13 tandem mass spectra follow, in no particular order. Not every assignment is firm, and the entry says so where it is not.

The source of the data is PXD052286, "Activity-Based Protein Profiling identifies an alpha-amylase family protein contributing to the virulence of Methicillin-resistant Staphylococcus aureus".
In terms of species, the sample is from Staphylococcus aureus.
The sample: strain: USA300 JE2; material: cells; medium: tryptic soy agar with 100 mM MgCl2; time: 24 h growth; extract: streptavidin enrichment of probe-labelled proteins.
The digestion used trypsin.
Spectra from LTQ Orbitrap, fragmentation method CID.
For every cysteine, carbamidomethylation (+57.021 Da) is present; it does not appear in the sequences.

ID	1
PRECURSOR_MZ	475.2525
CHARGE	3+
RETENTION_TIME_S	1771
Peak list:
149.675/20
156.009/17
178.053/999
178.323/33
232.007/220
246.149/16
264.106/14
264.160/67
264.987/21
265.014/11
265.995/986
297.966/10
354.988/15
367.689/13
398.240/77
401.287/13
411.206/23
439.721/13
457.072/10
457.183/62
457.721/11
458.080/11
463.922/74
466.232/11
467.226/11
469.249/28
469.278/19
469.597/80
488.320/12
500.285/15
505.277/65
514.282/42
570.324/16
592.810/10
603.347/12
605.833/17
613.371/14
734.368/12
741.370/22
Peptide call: SKFEELSDSLIR (highly likely)
Intensity explained: 4%; Order not shown by the fragments: S1-L6, L10-R12
Annotation: 367.689 -> b6 2+, 401.287 -> y3, 411.206 -> b7 2+, 469.249 -> precursor-H2O 3+, 488.320 -> y4, 603.347 -> y5, 734.368 -> b6

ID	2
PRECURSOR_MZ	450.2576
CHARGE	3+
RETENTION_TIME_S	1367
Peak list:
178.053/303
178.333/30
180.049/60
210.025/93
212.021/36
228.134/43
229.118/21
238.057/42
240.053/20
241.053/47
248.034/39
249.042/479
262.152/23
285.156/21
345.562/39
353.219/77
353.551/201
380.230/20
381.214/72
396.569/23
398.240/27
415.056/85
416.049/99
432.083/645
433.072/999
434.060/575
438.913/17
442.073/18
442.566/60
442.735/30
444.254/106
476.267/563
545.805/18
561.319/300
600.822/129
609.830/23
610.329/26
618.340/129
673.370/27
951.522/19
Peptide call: INGIPAVEVHATK (highly likely)
Intensity explained: 24%; Order not shown by the fragments: P5-K13
Annotation: 228.134 -> b2, 285.156 -> b3, 380.230 -> b4-H2O, 381.214 -> b4-NH3, 398.240 -> b4, 444.254 -> precursor-H2O 3+, 476.267 -> y9 2+, 561.319 -> y11 2+, 609.830 -> y12-NH3 2+, 610.329 -> y12-NH3 2+ 13C, 618.340 -> y12 2+, 951.522 -> y9

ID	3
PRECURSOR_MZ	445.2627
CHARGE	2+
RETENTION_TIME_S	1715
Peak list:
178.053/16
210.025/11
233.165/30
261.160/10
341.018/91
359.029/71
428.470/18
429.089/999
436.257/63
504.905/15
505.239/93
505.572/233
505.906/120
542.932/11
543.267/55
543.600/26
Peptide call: GGSMLLLAK (about even)
Annotation: 436.257 -> precursor-H2O 2+

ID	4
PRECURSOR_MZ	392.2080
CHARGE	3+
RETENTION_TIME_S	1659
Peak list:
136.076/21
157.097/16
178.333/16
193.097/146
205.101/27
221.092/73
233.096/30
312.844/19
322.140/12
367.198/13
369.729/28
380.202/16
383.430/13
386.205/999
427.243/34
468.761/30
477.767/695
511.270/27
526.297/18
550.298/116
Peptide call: GYTDIVEHLK (highly likely)
Intensity explained: 93%; Order not shown by the fragments: G1-Y2, I5-V6, E7-K10
Annotation: 136.076 -> immonium Y, 193.097 -> a2, 221.092 -> b2, 322.140 -> b3, 369.729 -> y6 2+, 386.205 -> precursor-H2O 3+, 427.243 -> y7 2+, 468.761 -> y8-H2O 2+, 477.767 -> y8 2+, 526.297 -> y4, 550.298 -> y9-H2O 2+

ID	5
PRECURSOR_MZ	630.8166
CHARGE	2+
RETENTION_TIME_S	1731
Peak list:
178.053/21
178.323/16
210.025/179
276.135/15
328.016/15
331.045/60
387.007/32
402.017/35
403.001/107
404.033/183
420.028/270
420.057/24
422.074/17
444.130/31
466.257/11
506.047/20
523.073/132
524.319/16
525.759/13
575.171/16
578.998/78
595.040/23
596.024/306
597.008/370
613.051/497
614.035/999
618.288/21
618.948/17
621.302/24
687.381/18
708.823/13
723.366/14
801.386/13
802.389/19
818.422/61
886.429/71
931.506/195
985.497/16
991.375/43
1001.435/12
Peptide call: FGAVYQYGDIK (highly likely)
Intensity explained: 3%; Order not shown by the fragments: F1-A3, Q6-D9, I10-K11
Annotation: 276.135 -> b3, 723.366 -> y6, 886.429 -> y7, 985.497 -> y8, 1001.435 -> b9

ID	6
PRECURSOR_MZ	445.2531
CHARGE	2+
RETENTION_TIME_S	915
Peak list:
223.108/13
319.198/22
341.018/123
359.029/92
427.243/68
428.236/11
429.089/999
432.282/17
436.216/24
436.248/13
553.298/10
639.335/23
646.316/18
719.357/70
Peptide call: EINTLATK (highly likely)
Intensity explained: 4%; Order not shown by the fragments: E1-T4, A6-K8
Annotation: 319.198 -> y3, 432.282 -> y4, 436.248 -> precursor-H2O 2+, 553.298 -> b5-H2O

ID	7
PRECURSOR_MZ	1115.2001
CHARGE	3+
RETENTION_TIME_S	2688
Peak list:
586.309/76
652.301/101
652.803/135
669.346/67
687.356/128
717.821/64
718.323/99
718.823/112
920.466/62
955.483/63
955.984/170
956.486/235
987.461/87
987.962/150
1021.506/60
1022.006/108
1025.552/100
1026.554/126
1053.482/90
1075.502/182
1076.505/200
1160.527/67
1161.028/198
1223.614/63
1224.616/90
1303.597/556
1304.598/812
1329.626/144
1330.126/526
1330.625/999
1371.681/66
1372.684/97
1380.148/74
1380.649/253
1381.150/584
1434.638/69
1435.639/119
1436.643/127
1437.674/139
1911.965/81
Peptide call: ETEIITPQISQMPVEAAAMPMPQAQSTDSNK (about even)
Annotation: 586.309 -> b5, 652.301 -> y12 2+, 652.803 -> y12 2+ 13C, 669.346 -> b6-H2O, 687.356 -> b6, 717.821 -> y13 2+, 718.323 -> y13 2+ 13C, 718.823 -> y13 2+ 13C2, 1025.552 -> b9, 1026.554 -> b9 13C, 1075.502 -> y10, 1076.505 -> y10 13C, 1223.614 -> b11-NH3, 1224.616 -> b11-NH3 13C, 1303.597 -> y12, 1304.598 -> y12 13C, 1371.681 -> b12, 1372.684 -> b12 13C, 1434.638 -> y13, 1435.639 -> y13 13C, 1436.643 -> y13 13C2

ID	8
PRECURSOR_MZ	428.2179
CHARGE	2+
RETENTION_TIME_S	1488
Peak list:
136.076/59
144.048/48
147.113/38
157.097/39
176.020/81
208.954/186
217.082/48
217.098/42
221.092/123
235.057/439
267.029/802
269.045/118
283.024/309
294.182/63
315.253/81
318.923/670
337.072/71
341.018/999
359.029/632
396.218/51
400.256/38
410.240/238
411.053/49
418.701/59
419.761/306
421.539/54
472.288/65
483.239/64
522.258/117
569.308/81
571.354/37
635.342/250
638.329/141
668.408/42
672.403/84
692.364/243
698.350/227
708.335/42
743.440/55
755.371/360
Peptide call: YGLDM[+15.9949]LK (highly likely)
Intensity explained: 12%; Order not shown by the fragments: D4-L6
Annotation: 136.076 -> immonium Y, 147.113 -> y1, 221.092 -> b2, 396.218 -> precursor-CH4SO 2+, 522.258 -> y4, 635.342 -> y5, 692.364 -> y6

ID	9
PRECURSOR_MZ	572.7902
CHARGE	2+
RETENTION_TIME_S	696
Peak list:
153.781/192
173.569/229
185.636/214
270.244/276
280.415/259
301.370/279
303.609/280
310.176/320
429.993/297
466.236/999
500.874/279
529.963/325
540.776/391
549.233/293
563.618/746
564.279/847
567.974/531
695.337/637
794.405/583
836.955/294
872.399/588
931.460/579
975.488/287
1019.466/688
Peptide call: NVHVAANEYK (highly likely)
Intensity explained: 38%; Order not shown by the fragments: N1-V2, A5-E8, Y9-K10
Annotation: 310.176 -> y2, 466.236 -> y8 2+, 564.279 -> precursor-NH3 2+, 695.337 -> y6, 794.405 -> y7, 931.460 -> y8

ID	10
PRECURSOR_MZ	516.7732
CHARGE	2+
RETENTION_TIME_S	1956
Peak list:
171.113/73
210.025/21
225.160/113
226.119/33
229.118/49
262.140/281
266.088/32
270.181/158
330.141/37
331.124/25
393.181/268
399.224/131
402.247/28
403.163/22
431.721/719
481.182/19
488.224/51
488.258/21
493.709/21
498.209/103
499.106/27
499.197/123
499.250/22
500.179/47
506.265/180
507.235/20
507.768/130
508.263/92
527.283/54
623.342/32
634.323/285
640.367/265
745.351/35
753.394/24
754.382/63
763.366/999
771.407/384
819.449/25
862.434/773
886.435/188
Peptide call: GLVEQLMDK (almost certain)
Intensity explained: 87%; Order not shown by the fragments: none
Annotation: 171.113 -> b2, 229.118 -> int VE, 262.140 -> y2, 270.181 -> b3, 393.181 -> y3, 399.224 -> b4, 431.721 -> y7 2+, 488.258 -> y8 2+, 506.265 -> y4, 507.768 -> precursor-H2O 2+, 508.263 -> precursor-NH3 2+, 527.283 -> b5, 623.342 -> b6-NH3, 634.323 -> y5, 640.367 -> b6, 745.351 -> y6-H2O, 753.394 -> b7-H2O, 754.382 -> b7-NH3, 763.366 -> y6, 771.407 -> b7, 862.434 -> y7, 886.435 -> b8

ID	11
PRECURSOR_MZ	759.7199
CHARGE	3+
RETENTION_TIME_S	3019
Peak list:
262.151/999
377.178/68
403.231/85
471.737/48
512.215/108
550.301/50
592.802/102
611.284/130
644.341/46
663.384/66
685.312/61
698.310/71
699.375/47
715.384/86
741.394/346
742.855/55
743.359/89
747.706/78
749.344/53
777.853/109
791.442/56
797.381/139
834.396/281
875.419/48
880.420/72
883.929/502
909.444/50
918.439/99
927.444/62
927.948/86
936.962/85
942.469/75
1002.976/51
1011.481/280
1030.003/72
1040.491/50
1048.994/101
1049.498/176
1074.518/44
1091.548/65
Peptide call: MDLDTITSISTPMGEGAIGIVR (about even)
Annotation: 550.301 -> y11 2+, 644.341 -> y13 2+

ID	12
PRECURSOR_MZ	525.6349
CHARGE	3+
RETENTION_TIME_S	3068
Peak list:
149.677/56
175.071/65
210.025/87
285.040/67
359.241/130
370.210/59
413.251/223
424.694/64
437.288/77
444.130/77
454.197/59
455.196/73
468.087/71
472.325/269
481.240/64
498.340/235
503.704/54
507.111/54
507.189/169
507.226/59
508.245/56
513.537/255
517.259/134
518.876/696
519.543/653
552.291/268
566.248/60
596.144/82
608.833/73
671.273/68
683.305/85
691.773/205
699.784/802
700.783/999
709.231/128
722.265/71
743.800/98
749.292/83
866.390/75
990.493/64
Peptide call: LNLYSDIGNIIALR (about even)
Annotation: 359.241 -> y3, 472.325 -> y4, 608.833 -> y11-H2O 2+, 990.493 -> b9

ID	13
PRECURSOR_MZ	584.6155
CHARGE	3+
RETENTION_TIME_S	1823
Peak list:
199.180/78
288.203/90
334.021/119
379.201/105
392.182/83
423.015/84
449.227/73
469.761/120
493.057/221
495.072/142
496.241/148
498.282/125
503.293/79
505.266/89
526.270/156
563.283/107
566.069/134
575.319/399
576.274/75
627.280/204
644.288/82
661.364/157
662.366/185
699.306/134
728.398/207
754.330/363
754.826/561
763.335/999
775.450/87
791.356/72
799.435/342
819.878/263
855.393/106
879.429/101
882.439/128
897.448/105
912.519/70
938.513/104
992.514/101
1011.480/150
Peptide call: LLQEHFEVEMYEGK (highly likely)
Intensity explained: 47%; Order not shown by the fragments: E4-E7, V8-E9, Y11-K14
Annotation: 199.180 -> a2, 449.227 -> b7 2+, 496.241 -> y4, 563.283 -> b9 2+, 627.280 -> y5, 699.306 -> y11 2+, 754.330 -> y12-H2O 2+, 754.826 -> y12-NH3 2+, 763.335 -> y12 2+, 819.878 -> y13 2+, 855.393 -> y7, 879.429 -> b7-H2O, 897.448 -> b7